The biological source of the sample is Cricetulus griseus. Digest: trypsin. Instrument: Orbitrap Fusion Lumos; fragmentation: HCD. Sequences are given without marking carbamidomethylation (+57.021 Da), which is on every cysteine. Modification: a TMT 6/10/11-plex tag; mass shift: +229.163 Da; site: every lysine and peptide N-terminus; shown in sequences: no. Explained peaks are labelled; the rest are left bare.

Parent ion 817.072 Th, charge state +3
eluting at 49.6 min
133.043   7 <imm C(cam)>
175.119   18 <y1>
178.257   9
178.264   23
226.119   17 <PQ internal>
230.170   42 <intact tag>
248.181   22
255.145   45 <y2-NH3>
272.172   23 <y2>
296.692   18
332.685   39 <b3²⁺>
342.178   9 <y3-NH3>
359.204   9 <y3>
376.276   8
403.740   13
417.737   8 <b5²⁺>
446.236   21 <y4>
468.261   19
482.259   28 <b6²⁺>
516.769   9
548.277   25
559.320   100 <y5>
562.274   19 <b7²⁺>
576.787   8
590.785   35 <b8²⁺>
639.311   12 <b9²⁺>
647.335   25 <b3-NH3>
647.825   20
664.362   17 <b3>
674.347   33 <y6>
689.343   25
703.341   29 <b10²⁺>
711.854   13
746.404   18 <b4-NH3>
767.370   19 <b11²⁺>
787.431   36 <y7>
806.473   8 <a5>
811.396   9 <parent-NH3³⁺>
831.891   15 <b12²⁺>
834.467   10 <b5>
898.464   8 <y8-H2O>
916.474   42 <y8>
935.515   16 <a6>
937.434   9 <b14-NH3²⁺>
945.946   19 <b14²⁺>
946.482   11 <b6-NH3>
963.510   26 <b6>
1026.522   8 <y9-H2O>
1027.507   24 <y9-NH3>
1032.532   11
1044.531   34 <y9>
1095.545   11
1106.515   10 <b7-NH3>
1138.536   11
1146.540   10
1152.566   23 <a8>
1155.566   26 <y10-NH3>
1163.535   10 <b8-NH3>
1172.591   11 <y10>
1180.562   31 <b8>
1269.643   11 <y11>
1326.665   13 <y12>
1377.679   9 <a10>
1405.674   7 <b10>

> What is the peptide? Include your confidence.
YRDVAECGPQQELDLSSPR 0.99

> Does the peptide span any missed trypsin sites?
Total missed: 1 (after R2).

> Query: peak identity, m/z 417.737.
Peak m/z 417.737 -> b5²⁺: the first 5 residues (YRDVA), charge 2+.